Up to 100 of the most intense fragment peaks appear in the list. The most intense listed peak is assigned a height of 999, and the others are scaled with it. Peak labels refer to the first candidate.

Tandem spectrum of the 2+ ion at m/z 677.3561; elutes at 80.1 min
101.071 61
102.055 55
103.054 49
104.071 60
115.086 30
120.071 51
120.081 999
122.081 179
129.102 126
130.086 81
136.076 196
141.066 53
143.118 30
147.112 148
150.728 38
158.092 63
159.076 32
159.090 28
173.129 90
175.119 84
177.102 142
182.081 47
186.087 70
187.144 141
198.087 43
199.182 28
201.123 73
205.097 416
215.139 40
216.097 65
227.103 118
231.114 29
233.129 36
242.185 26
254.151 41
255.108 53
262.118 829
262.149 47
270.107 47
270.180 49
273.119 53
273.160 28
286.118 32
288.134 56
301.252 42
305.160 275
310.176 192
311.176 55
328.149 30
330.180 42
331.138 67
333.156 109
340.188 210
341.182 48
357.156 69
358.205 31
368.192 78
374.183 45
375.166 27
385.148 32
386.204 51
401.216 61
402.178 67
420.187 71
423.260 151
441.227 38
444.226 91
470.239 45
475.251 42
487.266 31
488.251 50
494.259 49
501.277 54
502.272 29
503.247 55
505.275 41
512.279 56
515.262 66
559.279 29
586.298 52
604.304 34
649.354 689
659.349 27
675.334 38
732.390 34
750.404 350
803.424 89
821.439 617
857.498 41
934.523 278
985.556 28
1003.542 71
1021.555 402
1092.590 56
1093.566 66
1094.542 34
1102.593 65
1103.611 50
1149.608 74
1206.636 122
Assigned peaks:
120.081  F immonium
262.118  b3
649.354  y5
821.439  y7
205.097  b2
1021.555  y9
750.404  y6
934.523  y8
305.160  a4
340.188  PEL internal
136.076  Y immonium
310.176  y2
423.260  y3
147.112  y1
177.102  a2
129.102  y1-H2O
1206.636  y12
227.103  PE internal
333.156  b4
173.129  SL-CO internal
803.424  y7-H2O
130.086  y1-NH3
1149.608  y11
201.123  SL internal
420.187  b5
1003.542  y9-H2O
186.087  GGA internal
402.178  b5-H2O
515.262  b6-H2O
216.097  GAS internal
1092.590  y10
102.055  E immonium
503.247  PELY internal
141.066  AS-H2O internal
273.119  GGAS internal
586.298  b7-H2O
198.087  GAS-H2O internal
732.390  y6-H2O
604.304  b7
159.076  AS internal
328.149  TPE internal
502.272  y9-H2O^2
Interpretation: FGGASLATPELYK (firm, 99%)
Modified residues: none
Mass error: +0.0 ppm
Matched intensity: 73%
Bonds covered: 11 of 12
Measured neutral mass: 1352.698 Da

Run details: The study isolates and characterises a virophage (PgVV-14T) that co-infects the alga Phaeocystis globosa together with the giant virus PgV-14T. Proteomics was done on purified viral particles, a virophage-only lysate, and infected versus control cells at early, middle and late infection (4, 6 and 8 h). Viral lysates: SDS lysis, SDS-PAGE and in-gel trypsin digestion, 60 min gradient. Cells: SDS lysis, bead beating and sonication, S-Trap in-solution trypsin digestion, 120 min gradient. Nano-LC-MS/MS on Q Exactive Plus or HF, positive mode, data-dependent HCD. Sample conditions: method: Q Exactive HF. Proteins were subjected to digestion with trypsin. Fragmentation was done with HCD.